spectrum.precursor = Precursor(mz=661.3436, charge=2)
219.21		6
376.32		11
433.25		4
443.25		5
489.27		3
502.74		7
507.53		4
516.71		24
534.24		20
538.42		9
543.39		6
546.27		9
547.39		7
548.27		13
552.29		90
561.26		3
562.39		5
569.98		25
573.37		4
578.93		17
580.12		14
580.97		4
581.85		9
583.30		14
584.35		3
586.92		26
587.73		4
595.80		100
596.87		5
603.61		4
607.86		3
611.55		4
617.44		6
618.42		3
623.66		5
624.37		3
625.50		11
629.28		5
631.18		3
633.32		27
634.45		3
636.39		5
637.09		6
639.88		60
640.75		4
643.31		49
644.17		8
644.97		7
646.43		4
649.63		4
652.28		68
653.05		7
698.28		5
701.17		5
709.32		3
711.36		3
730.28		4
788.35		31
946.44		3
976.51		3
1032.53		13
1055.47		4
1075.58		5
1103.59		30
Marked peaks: 219.21 [y2], 534.24 [y5], 788.35 [b5], 1032.53 [b7], 1103.59 [b8], 631.18 [y6-NH3], 946.44 [y9-NH3], 652.28 [p-H2O++]
Possible peptides:
1) (tmt)-ELDSNPFASL (confidence 60%)
Precursor neutral mass: 1320.673 Da

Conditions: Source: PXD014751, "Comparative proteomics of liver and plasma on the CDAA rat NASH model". Taxonomy: Rattus norvegicus. The sample: strain: Han Wistar (RjHan:WI); time: 12 weeks on diet; diet: CDAA and CSAA animals mixed in one TMT plex. The sample was digested using trypsin. Data were collected with CID fragmentation on Orbitrap Fusion Lumos. The fragment scans are low resolution (about ±0.5 m/z).